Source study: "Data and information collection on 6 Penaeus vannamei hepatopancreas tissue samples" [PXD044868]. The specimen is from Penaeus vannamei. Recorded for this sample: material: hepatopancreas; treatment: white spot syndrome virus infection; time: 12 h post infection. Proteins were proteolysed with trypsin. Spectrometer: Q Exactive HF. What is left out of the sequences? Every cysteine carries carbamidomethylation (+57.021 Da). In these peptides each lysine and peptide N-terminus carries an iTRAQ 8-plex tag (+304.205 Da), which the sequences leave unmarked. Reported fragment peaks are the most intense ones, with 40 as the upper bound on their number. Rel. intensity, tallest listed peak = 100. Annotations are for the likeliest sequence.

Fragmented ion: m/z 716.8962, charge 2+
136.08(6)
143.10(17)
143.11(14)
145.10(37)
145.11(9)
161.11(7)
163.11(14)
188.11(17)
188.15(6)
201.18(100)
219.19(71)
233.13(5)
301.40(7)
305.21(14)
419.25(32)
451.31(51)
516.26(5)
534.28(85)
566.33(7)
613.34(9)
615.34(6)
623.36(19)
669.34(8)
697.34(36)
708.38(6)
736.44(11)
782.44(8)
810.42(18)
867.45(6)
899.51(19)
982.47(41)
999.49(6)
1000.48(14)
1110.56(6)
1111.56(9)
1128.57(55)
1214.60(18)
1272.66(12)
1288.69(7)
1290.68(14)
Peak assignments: 451.31 = y1+ | 566.33 = y2+ | 623.36 = y3+ | 736.44 = y4+ | 899.51 = y5+ | 419.25 = b1+ | 534.28 = b2+ | 697.34 = b3+ | 810.42 = b4+ | 867.45 = b5+ | 982.47 = b6+ | 516.26 = b2-H2O+ | 669.34 = a3+ | 708.38 = prec-NH3++ | 136.08 = imm Y | 305.21 = intact tag
Suggested sequence: NDYLGDK
Estimated confidence: 99%
Molecular formula: C49[13C]14H101N15[15N]2O20; Precursor mass error: -2.8 ppm; Backbone bonds with an ion: 6 of 6; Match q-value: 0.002; Protein match: Elongation factor 1-beta (C7M84_016369, A0A3R7Q0U5); Residues: 17-23; Taxon: Penaeus vannamei; Precursor neutral mass: 1431.778 Da; Cleavage: one end was not made by the enzyme; Order taken from the database: none